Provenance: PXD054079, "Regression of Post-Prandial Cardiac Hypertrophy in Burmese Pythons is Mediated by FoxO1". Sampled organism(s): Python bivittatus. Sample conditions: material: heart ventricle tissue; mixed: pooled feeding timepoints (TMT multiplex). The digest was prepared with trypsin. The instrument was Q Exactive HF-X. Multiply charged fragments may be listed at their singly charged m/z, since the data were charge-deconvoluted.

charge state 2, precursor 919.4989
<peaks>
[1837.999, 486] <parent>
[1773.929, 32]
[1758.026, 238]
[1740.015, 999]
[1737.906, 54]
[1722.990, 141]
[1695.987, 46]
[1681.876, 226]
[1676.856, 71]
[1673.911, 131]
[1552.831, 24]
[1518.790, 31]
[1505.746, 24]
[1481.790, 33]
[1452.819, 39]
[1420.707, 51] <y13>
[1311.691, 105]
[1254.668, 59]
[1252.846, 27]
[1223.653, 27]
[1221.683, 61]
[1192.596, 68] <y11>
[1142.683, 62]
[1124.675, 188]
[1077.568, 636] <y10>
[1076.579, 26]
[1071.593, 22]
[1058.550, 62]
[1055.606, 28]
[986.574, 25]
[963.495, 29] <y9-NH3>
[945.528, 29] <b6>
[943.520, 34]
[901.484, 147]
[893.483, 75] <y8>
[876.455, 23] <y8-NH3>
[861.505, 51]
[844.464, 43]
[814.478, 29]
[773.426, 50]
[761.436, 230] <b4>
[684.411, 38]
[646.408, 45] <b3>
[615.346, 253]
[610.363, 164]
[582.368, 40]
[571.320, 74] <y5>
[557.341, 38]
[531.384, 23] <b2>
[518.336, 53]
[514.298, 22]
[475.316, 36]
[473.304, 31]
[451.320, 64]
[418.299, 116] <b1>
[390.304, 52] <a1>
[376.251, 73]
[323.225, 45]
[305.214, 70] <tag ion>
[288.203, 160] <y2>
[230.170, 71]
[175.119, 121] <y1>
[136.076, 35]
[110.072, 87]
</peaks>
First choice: (+304.21)-ILDDPSPPQPGELR
Estimated confidence: near certain, 99%
Modified residues: a TMTpro tag on the N-terminus
Calculated monoisotopic mass: 1836.9906 Da
Cleavages seen: 8 of 13
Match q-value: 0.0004
Protein: Carnitine O-palmitoyltransferase 1, muscle isoform (CPT1B, A0A9F2REA5)
Residues: 367-380
Organism: Python bivittatus
Order taken from the database: P5-S6, P7-Q9, P10-E12